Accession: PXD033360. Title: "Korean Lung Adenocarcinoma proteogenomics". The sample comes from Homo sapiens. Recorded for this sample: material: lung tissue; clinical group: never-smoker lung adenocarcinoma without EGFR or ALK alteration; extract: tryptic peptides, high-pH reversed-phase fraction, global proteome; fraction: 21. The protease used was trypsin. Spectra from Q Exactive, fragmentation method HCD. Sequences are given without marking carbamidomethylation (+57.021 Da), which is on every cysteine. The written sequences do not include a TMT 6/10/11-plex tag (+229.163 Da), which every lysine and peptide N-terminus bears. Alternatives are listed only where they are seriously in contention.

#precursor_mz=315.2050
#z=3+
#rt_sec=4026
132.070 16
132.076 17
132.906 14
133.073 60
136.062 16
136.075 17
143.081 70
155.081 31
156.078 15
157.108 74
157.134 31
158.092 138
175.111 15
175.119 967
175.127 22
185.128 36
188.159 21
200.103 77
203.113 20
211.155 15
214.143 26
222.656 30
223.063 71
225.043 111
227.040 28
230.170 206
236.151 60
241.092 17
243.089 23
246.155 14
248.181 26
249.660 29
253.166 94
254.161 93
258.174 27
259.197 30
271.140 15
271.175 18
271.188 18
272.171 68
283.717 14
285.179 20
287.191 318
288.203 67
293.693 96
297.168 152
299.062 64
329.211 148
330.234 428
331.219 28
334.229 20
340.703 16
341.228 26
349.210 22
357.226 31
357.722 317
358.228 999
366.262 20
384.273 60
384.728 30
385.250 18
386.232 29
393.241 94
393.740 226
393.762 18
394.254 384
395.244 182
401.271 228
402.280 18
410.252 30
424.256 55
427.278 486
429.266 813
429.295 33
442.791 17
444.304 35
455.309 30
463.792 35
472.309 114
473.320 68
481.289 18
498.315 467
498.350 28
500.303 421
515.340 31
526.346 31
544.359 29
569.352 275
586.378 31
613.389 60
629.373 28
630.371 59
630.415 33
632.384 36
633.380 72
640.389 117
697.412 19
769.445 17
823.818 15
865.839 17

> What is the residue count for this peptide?
Its length is 7 residues.

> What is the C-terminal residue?
Arginine, i.e. R.

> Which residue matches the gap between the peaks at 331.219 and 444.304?
Gap of 113.085 observed, consistent with residue mass 113.084 for leucine or isoleucine (L/I).

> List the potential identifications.
GAAALRR
Estimated probability: 99%
Also possible: none in contention

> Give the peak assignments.
mz,ion
175.12,y1
331.22,y2
444.30,y3
222.66,y3^2+
515.34,y4
258.17,y4^2+
586.38,y5
293.69,y5^2+
329.21,y6^2+
287.19,b1
358.23,b2
429.27,b3
500.30,b4
613.39,b5
385.25,b6^2+
157.11,y1-18
158.09,y1-17
427.28,y3-17
214.14,y3-17^2+
498.32,y4-17
249.66,y4-17^2+
569.35,y5-17
285.18,y5-17^2+
640.39,y6-17
259.20,a1
330.23,a2
401.27,a3
472.31,a4
143.08,int AA
157.13,int AL-28
185.13,int AL
341.23,int ALR
230.17,whole tag

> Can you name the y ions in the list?
y1, y2, y3, y4, y5 and y6.